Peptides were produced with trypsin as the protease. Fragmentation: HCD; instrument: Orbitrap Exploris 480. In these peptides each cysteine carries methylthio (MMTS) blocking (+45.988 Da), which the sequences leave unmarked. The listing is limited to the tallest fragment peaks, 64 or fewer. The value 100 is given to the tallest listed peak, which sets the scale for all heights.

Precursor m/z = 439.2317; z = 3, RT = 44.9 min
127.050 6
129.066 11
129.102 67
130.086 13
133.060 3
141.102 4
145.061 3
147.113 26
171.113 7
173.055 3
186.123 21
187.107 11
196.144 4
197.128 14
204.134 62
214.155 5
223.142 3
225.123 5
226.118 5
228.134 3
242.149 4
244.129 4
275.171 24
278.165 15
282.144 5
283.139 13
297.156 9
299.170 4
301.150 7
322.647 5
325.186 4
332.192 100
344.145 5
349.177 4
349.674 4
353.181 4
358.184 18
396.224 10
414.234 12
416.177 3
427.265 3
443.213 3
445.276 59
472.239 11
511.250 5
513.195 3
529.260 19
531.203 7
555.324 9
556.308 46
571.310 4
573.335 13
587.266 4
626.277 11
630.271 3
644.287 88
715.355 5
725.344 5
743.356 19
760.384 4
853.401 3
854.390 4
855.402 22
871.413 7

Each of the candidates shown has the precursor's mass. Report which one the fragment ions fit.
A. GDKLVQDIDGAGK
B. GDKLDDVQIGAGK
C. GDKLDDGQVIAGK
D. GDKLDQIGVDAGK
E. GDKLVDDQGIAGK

Choice B, GDKLDDVQIGAGK.

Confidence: secure
Matched peaks:
147.113 → y1
204.134 → y2
275.171 → y3
332.192 → y4
445.276 → y5
223.142 → y5^2
573.335 → y6
173.055 → b2
301.150 → b3
414.234 → b4
529.260 → b5
644.287 → b6
322.647 → b6^2
743.356 → b7
871.413 → b8
129.102 → y1-H2O
130.086 → y1-NH3
186.123 → y2-H2O
187.107 → y2-NH3
556.308 → y6-NH3
283.139 → b3-H2O
396.224 → b4-H2O
511.250 → b5-H2O
626.277 → b6-H2O
725.344 → b7-H2O
853.401 → b8-H2O
854.390 → b8-NH3
145.061 → a2
129.066 → internal GA
171.113 → internal IG
214.155 → internal QI-CO
228.134 → internal VQ
242.149 → internal QI
244.129 → internal DK
299.170 → internal QIG
344.145 → internal LDD
443.213 → internal LDDV
472.239 → internal DKLD